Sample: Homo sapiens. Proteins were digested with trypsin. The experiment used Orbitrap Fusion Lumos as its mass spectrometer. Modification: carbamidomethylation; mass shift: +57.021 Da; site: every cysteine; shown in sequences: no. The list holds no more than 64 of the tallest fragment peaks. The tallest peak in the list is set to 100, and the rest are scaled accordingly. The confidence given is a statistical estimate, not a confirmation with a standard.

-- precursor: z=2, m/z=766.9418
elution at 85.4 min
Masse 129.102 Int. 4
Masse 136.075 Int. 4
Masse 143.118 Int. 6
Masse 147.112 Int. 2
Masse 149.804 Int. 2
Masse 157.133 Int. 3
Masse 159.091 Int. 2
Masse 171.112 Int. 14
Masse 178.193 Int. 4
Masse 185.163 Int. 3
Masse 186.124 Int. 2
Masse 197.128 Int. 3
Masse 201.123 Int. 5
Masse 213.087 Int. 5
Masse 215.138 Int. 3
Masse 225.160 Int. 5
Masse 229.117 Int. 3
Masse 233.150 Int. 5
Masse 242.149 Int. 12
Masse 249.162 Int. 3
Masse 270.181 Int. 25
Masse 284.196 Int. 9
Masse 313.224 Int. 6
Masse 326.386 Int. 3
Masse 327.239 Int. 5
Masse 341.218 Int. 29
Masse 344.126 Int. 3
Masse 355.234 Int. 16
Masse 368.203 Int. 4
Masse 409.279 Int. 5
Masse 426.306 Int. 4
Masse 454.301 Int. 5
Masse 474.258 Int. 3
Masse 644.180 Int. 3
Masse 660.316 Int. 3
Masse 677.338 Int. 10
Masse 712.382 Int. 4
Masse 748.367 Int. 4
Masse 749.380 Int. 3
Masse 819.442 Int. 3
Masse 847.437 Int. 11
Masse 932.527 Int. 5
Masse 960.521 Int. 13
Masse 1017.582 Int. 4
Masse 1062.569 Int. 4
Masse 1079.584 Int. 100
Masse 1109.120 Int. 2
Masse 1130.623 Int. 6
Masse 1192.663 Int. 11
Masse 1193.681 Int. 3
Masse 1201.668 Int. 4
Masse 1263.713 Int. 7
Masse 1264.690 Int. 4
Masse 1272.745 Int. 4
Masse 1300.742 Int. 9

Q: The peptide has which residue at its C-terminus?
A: T, threonine.

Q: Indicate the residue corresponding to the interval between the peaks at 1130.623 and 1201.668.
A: With a residue mass of 71.037, alanine (A) matches the gap of 71.045.

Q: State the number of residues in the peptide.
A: Residue count: 15.

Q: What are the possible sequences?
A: VAVAIPNRPPDAVLT
Assignment confidence: 99%

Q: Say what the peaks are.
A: {"a2": 143.118, "b2": 171.112, "int. PD": 213.087, "y2-H2O": 215.138, "y2": 233.150, "int. AVA": 242.149, "b3": 270.181, "int. VAI": 284.196, "a4": 313.224, "b4": 341.218, "int. AVAI": 355.234, "int. PNR": 368.203, "a5": 426.306, "b5": 454.301, "int. PNRPPD": 677.338, "y7": 712.382, "y10-NH3": 1062.569, "y10": 1079.584, "b11": 1130.623, "y11": 1192.663, "b12": 1201.668, "y12": 1263.713, "a13": 1272.745, "b13": 1300.742}